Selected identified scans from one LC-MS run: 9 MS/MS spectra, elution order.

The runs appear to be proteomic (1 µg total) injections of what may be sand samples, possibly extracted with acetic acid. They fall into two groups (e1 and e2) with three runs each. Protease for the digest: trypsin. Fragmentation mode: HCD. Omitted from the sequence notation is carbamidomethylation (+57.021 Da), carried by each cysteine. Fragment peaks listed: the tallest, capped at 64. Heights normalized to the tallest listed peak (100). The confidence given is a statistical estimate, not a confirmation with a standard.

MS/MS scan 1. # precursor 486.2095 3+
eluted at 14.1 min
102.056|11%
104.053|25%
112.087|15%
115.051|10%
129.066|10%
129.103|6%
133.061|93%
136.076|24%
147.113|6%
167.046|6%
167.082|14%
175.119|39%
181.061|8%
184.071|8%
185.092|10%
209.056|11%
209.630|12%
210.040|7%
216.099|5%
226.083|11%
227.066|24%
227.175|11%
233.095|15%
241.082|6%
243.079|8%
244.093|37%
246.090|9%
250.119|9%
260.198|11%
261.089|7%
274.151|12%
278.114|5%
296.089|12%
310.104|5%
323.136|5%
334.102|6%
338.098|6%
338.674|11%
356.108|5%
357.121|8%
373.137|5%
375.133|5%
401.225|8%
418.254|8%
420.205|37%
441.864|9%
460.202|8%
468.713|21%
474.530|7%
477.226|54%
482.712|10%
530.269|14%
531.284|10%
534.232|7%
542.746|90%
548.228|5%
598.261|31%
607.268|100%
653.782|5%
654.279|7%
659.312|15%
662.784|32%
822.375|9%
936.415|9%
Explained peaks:
- 175.119: y1 +R
- 418.254: y3 +SR
- 209.630: y3++
- 274.151: y4++ +E
- 338.674: y5++ +E
- 420.205: y6++ +Y
- 477.226: y7++ +N
- 542.746: y8++ +M
- 607.268: y9++ +E
- 244.093: b2 +DQ
- 373.137: b3 +E
- 401.225: y3-NH3
- 530.269: y4-NH3
- 659.312: y5-NH3
- 822.375: y6-NH3
- 936.415: y7-NH3
- 468.713: y7-NH3++
- 534.232: y8-NH3++
- 598.261: y9-H2O++
- 662.784: y10-NH3++
- 226.083: b2-H2O
- 227.066: b2-NH3
- 356.108: b3-NH3
- 216.099: a2
- 233.095: internal-EM-CO
- 243.079: internal-EM-H2O
- 246.090: internal-MN
- 250.119: internal-NY-CO
- 261.089: internal-EM
- 278.114: internal-NY
- 357.121: internal-EMN-H2O
- 375.133: internal-EMN
- 102.056: imm. E
- 104.053: imm. M
- 112.087: imm. R-NH3
- 136.076: imm. Y
Rank 1: DQEMNYEESRR
Probability correct: 99%
Alternative assignments: none in contention
Mods: none | Theoretical neutral mass: 1455.6049 Da | Bond coverage: 8 of 10

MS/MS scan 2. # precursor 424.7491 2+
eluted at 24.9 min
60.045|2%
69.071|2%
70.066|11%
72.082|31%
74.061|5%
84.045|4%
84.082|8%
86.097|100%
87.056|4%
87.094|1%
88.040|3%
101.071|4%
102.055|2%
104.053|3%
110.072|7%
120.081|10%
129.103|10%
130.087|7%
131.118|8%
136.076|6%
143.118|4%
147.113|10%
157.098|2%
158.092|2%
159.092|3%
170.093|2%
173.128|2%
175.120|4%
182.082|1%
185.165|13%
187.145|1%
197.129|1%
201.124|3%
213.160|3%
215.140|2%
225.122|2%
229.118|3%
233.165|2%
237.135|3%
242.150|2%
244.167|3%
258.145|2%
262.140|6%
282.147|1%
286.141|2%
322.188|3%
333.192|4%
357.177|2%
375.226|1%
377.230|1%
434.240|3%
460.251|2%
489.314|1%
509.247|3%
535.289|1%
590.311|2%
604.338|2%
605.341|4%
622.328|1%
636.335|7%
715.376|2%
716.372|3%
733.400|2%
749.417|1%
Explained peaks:
- 147.113: y1 +K
- 333.192: y2 +W
- 434.240: y3 +T
- 535.289: y4 +T
- 636.335: y5 +T
- 749.417: y6 +L
- 213.160: b2 +VL
- 129.103: y1-H2O
- 130.087: y1-NH3
- 185.165: a2
- 187.145: internal-LT-CO
- 197.129: internal-LT-H2O
- 215.140: internal-LT
- 72.082: imm. V
- 74.061: imm. T
- 84.082: imm. K-NH3
- 86.097: imm. L/I
- 159.092: imm. W
Rank 1: VLTTTWK
Probability correct: 99%
Alternative assignments: none in contention
Mods: none | Theoretical neutral mass: 847.4804 Da | Bond coverage: 6 of 6

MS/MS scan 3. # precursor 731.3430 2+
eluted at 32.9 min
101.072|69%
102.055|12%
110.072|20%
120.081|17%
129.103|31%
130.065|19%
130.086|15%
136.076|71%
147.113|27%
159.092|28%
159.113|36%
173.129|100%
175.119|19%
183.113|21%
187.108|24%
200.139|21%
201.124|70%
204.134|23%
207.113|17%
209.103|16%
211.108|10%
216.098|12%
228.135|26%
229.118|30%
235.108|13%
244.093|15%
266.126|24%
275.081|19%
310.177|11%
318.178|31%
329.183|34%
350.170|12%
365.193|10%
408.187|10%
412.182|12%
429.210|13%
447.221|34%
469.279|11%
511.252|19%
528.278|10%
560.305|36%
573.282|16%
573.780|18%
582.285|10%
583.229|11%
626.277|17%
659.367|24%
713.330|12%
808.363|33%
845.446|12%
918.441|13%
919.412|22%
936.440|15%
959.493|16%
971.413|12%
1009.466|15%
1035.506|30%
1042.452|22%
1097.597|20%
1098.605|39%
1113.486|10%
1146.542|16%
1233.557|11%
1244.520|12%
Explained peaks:
- 147.113: y1 +K
- 204.134: y2 +G
- 318.178: y3 +N
- 447.221: y4 +E
- 560.305: y5 +I
- 659.367: y6 +V
- 845.446: y7 +W
- 959.493: y8 +N
- 1233.557: y10 +NC
- 229.118: b2 +VE
- 129.103: y1-H2O
- 130.086: y1-NH3
- 187.108: y2-NH3
- 429.210: y4-H2O
- 211.108: b2-H2O
- 201.124: a2
- 528.278: internal-WVIE
- 102.055: imm. E
- 159.092: imm. W
Rank 1: VENCNWVIENGK
Probability correct: 99%
Alternative assignments: none in contention
Mods: only the fixed ones | Theoretical neutral mass: 1460.6718 Da | Bond coverage: 9 of 11

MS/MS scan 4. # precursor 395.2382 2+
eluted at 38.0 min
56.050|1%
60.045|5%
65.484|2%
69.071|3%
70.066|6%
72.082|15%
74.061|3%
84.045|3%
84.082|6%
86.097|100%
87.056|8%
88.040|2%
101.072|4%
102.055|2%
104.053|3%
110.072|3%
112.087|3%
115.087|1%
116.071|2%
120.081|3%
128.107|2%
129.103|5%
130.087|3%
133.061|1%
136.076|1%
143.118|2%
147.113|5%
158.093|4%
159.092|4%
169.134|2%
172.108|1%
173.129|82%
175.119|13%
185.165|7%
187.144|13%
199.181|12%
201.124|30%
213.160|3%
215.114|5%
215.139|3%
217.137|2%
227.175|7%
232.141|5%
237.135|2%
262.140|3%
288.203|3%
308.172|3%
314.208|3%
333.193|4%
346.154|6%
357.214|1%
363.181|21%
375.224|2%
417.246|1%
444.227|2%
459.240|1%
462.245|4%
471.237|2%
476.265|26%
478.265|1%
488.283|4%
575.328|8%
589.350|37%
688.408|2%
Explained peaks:
- 175.119: y1 +R
- 232.141: y2 +G
- 363.181: y3 +M
- 476.265: y4 +I
- 589.350: y5 +L
- 201.124: b2 +SL
- 314.208: b3 +L
- 158.093: y1-NH3
- 215.114: y2-NH3
- 346.154: y3-NH3
- 459.240: y4-NH3
- 60.045: a1
- 173.129: a2
- 199.181: internal-LL-CO
- 227.175: internal-LL
- 86.097: imm. L/I
- 104.053: imm. M
- 112.087: imm. R-NH3
Rank 1: SLLIMGR
Probability correct: 99%
Alternative assignments: none in contention
Mods: none | Theoretical neutral mass: 788.4578 Da | Bond coverage: 5 of 6

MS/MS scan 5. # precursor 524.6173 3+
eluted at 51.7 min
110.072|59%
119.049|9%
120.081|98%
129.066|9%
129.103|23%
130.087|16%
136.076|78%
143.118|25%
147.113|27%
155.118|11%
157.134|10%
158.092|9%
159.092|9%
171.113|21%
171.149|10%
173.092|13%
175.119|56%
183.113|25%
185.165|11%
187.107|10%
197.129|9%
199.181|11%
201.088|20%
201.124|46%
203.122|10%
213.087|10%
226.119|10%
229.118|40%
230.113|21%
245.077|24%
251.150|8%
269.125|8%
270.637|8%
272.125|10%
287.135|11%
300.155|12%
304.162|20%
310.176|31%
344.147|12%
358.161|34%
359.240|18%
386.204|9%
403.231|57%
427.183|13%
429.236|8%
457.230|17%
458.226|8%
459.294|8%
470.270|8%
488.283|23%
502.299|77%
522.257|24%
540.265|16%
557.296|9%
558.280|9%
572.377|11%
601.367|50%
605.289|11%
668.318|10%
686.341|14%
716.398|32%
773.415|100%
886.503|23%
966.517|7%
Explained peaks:
- 175.119: y1 +R
- 304.162: y2 +E
- 403.231: y3 +V
- 502.299: y4 +V
- 601.367: y5 +V
- 716.398: y6 +D
- 773.415: y7 +G
- 886.503: y8 +I
- 229.118: b2 +ID
- 358.161: b3 +E
- 457.230: b4 +V
- 558.280: b5 +T
- 686.341: b6 +Q
- 158.092: y1-NH3
- 287.135: y2-NH3
- 386.204: y3-NH3
- 540.265: b5-H2O
- 201.124: a2
- 429.236: a4
- 143.118: internal-IG-CO
- 171.113: internal-IG
- 230.113: internal-TQ
- 245.077: internal-DE
- 272.125: internal-GDV
- 344.147: internal-DEV
- 458.226: internal-EVTQ
Rank 1: IDEVTQIGDVVVER
Probability correct: 99%
Alternative assignments: none in contention
Mods: none | Theoretical neutral mass: 1570.8203 Da | Bond coverage: 12 of 13

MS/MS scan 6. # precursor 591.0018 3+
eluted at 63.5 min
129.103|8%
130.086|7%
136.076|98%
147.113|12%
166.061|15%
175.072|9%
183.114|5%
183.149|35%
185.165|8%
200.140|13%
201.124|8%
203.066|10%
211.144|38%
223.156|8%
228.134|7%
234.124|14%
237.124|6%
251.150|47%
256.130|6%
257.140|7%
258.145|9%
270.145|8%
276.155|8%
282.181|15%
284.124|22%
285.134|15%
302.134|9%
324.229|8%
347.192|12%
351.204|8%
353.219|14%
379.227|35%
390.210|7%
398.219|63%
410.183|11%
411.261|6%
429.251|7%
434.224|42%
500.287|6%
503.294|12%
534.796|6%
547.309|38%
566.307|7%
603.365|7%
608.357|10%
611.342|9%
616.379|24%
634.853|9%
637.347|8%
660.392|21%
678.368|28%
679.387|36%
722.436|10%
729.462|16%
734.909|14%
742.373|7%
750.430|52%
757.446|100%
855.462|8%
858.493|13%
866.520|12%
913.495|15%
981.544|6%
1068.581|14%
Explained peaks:
- 147.113: y1 +K
- 276.155: y2 +E
- 347.192: y3 +A
- 434.224: y4 +S
- 547.309: y5 +I
- 660.392: y6 +L
- 757.446: y7 +P
- 379.227: y7++
- 858.493: y8 +T
- 251.150: b2 +IH
- 398.219: b3 +F
- 608.357: b5 +PL
- 679.387: b6 +A
- 750.430: b7 +A
- 913.495: b8 +Y
- 129.103: y1-H2O
- 130.086: y1-NH3
- 258.145: y2-H2O
- 223.156: a2
- 722.436: a7
- 183.114: internal-IS-H2O
- 183.149: internal-PL-CO
- 201.124: internal-IS
- 211.144: internal-PL
- 257.140: internal-HF-CO
- 282.181: internal-PLA
- 285.134: internal-HF
- 324.229: internal-PLI
- 353.219: internal-PLAA
- 411.261: internal-PLIS
- 429.251: internal-FPLA
- 611.342: internal-PLISAE
- 136.076: imm. Y
Rank 1: IHFPLAAYTPLISAEK
Probability correct: 99%
Alternative assignments: none in contention
Mods: none | Theoretical neutral mass: 1769.9716 Da | Bond coverage: 13 of 15

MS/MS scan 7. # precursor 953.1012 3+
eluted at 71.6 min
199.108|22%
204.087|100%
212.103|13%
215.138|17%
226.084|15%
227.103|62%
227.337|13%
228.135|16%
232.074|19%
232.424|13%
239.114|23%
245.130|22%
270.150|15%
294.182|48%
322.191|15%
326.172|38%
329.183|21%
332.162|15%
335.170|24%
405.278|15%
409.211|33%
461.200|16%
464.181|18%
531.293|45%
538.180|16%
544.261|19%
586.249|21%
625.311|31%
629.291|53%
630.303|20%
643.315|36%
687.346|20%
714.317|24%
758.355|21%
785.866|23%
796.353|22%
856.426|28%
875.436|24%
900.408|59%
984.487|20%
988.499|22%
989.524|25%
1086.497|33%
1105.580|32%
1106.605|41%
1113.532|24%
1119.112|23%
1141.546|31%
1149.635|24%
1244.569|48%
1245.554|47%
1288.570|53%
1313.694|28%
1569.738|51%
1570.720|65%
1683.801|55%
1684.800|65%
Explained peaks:
- 294.182: y2 +FK
- 409.211: y3 +D
- 629.291: y5 +GY
- 856.426: y7 +VQ
- 984.487: y8 +Q
- 1113.532: y9 +E
- 1244.569: y10 +M
- 1569.738: y13 +PEV
- 239.114: b2 +HT
- 900.408: b8
- 1086.497: b9 +W
- 1288.570: b11 +MA
- 625.311: b6-H2O
- 326.172: internal-PEV
- 464.181: internal-QGYD
- 714.317: internal-PEVMEQ
Rank 1: HTFVGTPCWMAPEVMEQVQGYDFK
Probability correct: 99%
Alternative assignments: none in contention
Mods: only the fixed ones | Theoretical neutral mass: 2856.2710 Da | Bond coverage: 11 of 23

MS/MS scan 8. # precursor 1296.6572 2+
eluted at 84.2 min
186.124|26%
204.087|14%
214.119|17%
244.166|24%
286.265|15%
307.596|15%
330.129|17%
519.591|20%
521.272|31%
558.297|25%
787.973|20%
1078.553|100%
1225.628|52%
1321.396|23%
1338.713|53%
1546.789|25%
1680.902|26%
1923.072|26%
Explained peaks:
- 244.166: y2 +PK
- 521.272: y5 +GGY
- 1078.553: y10
- 1225.628: y11 +F
- 1338.713: y12 +L
- 214.119: b2 +NV
- 186.124: a2
- 330.129: internal-EEA
Rank 1: NVEEAAGNGAELVLFPEAFIGGYPK
Probability correct: 90%
Alternative assignments: none in contention
Mods: none | Theoretical neutral mass: 2591.2908 Da | Bond coverage: 6 of 24

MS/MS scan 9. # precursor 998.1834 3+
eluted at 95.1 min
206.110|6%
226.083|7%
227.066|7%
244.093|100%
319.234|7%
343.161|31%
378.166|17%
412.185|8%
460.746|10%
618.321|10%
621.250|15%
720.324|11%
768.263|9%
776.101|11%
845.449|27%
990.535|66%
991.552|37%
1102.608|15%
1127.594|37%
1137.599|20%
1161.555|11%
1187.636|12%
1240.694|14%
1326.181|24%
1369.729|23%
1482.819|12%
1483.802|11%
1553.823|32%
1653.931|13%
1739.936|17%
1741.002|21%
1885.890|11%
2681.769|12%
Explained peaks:
- 990.535: y9
- 1127.594: y10 +H
- 1240.694: y11 +I
- 1369.729: y12 +E
- 1482.819: y13 +I
- 1553.823: y14 +A
- 1739.936: y16 +SV
- 244.093: b2 +DQ
- 343.161: b3 +V
- 621.250: b5 +YD
- 720.324: b6 +V
- 226.083: b2-H2O
- 227.066: b2-NH3
- 378.166: internal-VYD
Rank 1: DQVYDVAADLYSVAIEIHPTAVLYGNR
Probability correct: 90%
Alternative assignments: none in contention
Mods: none | Theoretical neutral mass: 2991.4978 Da | Bond coverage: 11 of 26